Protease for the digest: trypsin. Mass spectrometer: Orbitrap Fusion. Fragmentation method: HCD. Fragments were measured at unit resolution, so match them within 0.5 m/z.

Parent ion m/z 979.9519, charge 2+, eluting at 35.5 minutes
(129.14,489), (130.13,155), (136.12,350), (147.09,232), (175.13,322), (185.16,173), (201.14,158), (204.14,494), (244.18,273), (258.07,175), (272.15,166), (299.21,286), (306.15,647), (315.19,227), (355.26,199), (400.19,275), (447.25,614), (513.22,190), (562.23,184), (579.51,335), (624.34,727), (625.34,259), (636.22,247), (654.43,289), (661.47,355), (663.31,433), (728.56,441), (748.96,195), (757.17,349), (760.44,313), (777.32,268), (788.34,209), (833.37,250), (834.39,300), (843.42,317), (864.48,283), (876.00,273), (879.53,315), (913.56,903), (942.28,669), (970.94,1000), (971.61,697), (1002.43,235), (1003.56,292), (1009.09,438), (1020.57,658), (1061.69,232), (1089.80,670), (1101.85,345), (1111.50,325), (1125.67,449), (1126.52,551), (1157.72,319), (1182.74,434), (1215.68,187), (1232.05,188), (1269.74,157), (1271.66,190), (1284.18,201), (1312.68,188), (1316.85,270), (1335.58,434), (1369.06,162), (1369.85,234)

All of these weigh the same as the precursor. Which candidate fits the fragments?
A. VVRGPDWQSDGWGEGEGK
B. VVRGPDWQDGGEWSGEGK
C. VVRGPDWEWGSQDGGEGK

VVRGPDWEWGSQDGGEGK, labeled C. Matches (b and y ions) = 6 for A, 6 for B and 14 for C.

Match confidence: confident
Peak assignments:
y1-H2O: 129.14
y1: 147.09
y2: 204.14
y3-H2O: 315.19
b3: 355.26
y5: 447.25
y6: 562.23
b6: 624.34
b6 M+1: 625.34
y8: 777.32
y9: 834.39
precursor-H2O++: 970.94
y10-H2O: 1002.43
y10: 1020.57
b9: 1125.67
b10: 1182.74
b11: 1269.74
y12: 1335.58